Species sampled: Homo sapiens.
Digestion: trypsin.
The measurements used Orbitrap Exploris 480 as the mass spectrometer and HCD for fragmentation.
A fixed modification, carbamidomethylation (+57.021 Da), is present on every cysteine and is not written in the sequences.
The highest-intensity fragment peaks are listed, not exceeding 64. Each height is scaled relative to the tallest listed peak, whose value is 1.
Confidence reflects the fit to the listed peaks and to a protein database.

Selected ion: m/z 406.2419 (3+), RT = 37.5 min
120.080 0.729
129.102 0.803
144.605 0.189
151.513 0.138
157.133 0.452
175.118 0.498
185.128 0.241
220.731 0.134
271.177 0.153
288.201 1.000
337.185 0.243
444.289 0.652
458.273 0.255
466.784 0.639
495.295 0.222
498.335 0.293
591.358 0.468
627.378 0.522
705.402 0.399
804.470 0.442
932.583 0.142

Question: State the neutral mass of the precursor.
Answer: 1215.704 Da, i.e. (m/z − 1.00728) × 3.

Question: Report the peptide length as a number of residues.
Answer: It has 10 residues.

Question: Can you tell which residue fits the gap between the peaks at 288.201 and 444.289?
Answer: The spacing of 156.088 matches lysine (K) with formylation, whose residue mass is 156.090.

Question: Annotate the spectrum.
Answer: 120.080 [immonium F]; 144.605 [y2²⁺]; 175.118 [y1]; 271.177 [y2-NH3]; 288.201 [y2]; 444.289 [y3]; 458.273 [y7-NH3²⁺]; 466.784 [y7²⁺]; 495.295 [b5-NH3]; 591.358 [y4]; 705.402 [y5]; 804.470 [y6]

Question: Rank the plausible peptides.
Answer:
* NGIKVNFK(fo)IR (confidence 90%)

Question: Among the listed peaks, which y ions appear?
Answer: y1, y2, y3, y4, y5, y6 and y7.